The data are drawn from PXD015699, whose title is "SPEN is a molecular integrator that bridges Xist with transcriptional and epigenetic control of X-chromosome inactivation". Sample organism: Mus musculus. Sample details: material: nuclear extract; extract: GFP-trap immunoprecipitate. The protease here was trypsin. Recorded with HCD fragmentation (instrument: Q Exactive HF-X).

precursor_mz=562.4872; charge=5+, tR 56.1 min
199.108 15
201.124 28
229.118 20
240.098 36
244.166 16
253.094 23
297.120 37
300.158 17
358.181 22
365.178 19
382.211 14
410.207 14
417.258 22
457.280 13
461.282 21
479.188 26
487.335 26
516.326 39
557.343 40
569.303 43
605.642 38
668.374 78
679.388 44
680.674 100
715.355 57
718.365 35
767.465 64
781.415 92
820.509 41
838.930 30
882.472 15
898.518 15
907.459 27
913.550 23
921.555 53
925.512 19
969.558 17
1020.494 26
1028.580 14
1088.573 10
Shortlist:
1. EQGLEVLPEHDPIRDQSWYVNRK, highly likely
Elemental formula: C124H190N36O39; Calculated monoisotopic mass: 2807.3991 Da; Backbone bonds with an ion: 8 of 22; Protein's organism: Mus musculus; Observed mass: 2807.400 Da; Stretches of unproven order: E1-V6, P8-E9, P12-W18, N21-K23
Peak labels:
y3 417.258
y4 516.326
y5 679.388
y12++ 781.415
y13++ 838.930
y14++ 907.459
y16+++ 680.674
y17+++ 718.365
b2-H2O 240.098
b3-H2O 297.120
b4-H2O 410.207
GLE internal 300.158
PEHD internal 479.188
Another precursor seems to contribute: RLPSDVVTGYLALRK (3+, m/z 563.33): y4 487.335, b5 569.303, b6 668.374, y7 820.509, y8 921.555, b9 925.512, b10 1088.573